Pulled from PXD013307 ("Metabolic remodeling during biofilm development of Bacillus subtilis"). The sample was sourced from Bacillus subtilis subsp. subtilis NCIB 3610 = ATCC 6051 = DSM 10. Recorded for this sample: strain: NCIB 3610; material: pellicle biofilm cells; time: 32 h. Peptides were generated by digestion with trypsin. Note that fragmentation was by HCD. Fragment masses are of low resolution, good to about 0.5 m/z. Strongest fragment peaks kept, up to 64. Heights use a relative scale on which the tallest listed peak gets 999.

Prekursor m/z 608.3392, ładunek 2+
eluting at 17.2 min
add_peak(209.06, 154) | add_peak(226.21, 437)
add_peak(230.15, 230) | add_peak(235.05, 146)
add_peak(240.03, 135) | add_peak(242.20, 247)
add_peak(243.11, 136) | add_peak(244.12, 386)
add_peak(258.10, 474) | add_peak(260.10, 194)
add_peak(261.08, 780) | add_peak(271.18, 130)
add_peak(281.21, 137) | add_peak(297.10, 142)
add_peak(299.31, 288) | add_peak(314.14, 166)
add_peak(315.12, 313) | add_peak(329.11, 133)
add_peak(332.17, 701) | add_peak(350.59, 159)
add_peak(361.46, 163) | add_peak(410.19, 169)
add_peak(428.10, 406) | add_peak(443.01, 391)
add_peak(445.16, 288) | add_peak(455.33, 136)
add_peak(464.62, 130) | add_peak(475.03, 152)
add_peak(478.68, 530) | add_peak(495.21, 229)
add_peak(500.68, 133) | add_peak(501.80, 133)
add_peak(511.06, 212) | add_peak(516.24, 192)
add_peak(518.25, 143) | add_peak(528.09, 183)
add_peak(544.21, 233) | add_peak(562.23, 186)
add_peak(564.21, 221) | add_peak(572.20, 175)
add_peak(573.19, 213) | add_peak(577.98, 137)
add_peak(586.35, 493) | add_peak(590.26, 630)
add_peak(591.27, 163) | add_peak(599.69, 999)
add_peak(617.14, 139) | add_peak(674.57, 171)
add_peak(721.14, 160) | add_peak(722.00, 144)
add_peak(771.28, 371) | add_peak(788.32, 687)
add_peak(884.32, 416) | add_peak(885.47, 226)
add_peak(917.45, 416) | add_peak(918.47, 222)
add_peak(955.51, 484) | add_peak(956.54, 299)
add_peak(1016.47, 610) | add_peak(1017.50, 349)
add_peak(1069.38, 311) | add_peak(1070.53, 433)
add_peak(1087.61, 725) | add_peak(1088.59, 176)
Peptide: KAVEGNTALANK
Match confidence: high, 99%
PTMs: none | Chemical formula: C51H90N16O18 | Calculated mass: 1214.6619 Da | Share of listed intensity explained: 53% | Taxon: Bacillus subtilis | Observed mass: 1214.664 Da | Cleavage: one end was not made by the enzyme | Residues the ladder does not order: G5-N6
Ions assigned: 261.08 y2 | 271.18 a3 | 281.21 b3-H2O | 299.31 b3 | 314.14 y3-H2O | 332.17 y3 | 410.19 b4-H2O | 428.10 b4 | 445.16 y4 | 516.24 y5 | 544.21 y11++ | 599.69 precursor-H2O++ | 617.14 y6 | 771.28 b8 | 788.32 y8 | 884.32 b9 | 885.47 b9 isotope | 917.45 y9 | 918.47 y9 isotope | 955.51 b10 | 956.54 b10 isotope | 1016.47 y10 | 1017.50 y10 isotope | 1069.38 b11 | 1087.61 y11 | 1088.59 y11 isotope